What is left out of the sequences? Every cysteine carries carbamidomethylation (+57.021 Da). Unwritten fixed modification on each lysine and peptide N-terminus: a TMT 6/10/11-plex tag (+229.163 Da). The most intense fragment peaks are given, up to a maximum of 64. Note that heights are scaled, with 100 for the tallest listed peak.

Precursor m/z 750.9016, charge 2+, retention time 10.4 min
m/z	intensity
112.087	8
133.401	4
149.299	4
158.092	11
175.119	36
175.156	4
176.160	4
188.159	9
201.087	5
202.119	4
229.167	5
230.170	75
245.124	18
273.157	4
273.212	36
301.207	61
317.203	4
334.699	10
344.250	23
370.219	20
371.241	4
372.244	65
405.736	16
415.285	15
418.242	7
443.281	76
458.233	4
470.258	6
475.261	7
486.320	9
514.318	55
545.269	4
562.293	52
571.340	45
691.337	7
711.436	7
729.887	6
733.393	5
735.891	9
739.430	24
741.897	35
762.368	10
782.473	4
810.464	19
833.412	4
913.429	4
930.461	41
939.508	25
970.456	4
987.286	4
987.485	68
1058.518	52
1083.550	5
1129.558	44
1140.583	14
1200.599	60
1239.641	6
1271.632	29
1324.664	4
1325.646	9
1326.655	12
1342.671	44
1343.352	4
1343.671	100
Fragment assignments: y1 175.119, y4 418.242, y5 475.261, y6 562.293, y7 691.337, y8 762.368, y9 833.412, y10 930.461, y11 987.485, y12 1058.518, y13 1129.558, y14 1200.599, b1 301.207, b2 372.244, b3 443.281, b4 514.318, b5 571.340, b7 739.430, b8 810.464, b9 939.508, b12 1140.583, b13 1239.641, y1-NH3 158.092, y2-NH3 245.124, y5-NH3 458.233, y6-NH3 545.269, y10-NH3 913.429, y11-NH3 970.456, a1 273.212, a2 344.250, a3 415.285, a4 486.320, a7 711.436, a8 782.473, precursor-H2O²⁺ 741.897, int AE 201.087, imm R-NH3 112.087, whole tag 230.170
Call: AAAAGPAAESGGVSR - 99%
Chemical formula: C59[13C]4H106N19[15N]O22; Matched intensity: 76%; Backbone bonds with an ion: 14 of 14; Measured neutral mass: 1499.789 Da; Residues the ladder does not order: none

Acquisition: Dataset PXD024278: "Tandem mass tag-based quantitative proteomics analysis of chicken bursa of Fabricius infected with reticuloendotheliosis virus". Taxonomy: Gallus gallus. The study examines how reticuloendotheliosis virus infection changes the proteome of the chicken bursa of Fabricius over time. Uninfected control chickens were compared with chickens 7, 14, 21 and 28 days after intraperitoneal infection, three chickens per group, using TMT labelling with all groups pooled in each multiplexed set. Recorded for this sample: strain: specific-pathogen-free chicken; material: bursa of Fabricius; fraction: 8. The digesting enzyme was trypsin. Fragmentation: HCD; instrument: Q Exactive Plus.